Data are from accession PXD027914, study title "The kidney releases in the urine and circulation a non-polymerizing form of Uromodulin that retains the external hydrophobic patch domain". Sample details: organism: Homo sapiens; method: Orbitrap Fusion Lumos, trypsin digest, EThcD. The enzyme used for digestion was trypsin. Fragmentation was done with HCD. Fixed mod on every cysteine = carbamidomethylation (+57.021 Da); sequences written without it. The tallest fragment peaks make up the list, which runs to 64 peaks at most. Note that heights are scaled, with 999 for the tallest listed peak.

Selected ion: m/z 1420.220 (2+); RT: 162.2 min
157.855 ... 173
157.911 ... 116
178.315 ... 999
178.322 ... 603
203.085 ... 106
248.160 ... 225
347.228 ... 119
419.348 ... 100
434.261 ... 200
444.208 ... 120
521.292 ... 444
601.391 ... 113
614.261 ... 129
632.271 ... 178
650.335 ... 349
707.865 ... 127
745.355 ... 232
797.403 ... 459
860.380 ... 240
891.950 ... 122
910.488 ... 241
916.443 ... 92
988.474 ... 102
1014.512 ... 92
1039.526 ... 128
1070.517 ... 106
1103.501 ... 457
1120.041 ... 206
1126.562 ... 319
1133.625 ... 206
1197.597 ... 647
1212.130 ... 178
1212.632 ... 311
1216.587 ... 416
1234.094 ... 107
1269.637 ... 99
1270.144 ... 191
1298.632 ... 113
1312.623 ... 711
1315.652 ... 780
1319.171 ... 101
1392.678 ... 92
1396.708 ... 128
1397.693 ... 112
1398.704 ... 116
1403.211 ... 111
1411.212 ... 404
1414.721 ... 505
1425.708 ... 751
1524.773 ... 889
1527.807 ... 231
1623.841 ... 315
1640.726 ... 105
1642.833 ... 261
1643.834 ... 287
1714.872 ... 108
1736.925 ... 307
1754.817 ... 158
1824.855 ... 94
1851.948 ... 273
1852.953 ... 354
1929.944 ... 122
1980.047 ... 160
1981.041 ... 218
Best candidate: MAVDTNLDKDLVVLDASELFESSVTK (prob. 99%)
Modifications: none | Elemental formula: C123H203N29O45S | Explained intensity: 79% | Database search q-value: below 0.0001 | Measured neutral mass: 2838.425 Da | Order not shown by the fragments: M1-A2, T5-N6, T25-K26
What each peak is: 1524.77: y14, 1315.65: b12, 1425.71: y13, 1312.62: y12, 1197.60: y11, 1414.72: b13, 797.40: y7, 1103.50: b10, 521.29: y5, 1216.59: b11, 1411.21: prec-H2O(2+), 1852.95: y17 iso1, 650.34: y6, 1126.56: y10, 1623.84: y15, 1212.63: y22(2+) iso1, 1736.93: y16, 1643.83: b15 iso1, 1851.95: y17, 1642.83: b15, 910.49: y8, 860.38: b8, 745.36: b7, 1527.81: b14, 248.16: y2, 1981.04: y18 iso1, 434.26: y4, 1270.14: y23(2+) iso1, 1212.13: y22(2+), 632.27: b6, 1980.05: y18, 614.26: b6-H2O, 1396.71: b13-H2O, 1039.53: y9, 707.87: b13(2+), 1929.94: b18, 891.95: b17-H2O(2+), 444.21: int DTNL, 347.23: y3, 1398.70: b13-NH3 iso1, 1298.63: b12-NH3, 1397.69: b13-NH3, 203.09: b2, 988.47: b9, 1319.17: y24(2+), 1269.64: y23(2+)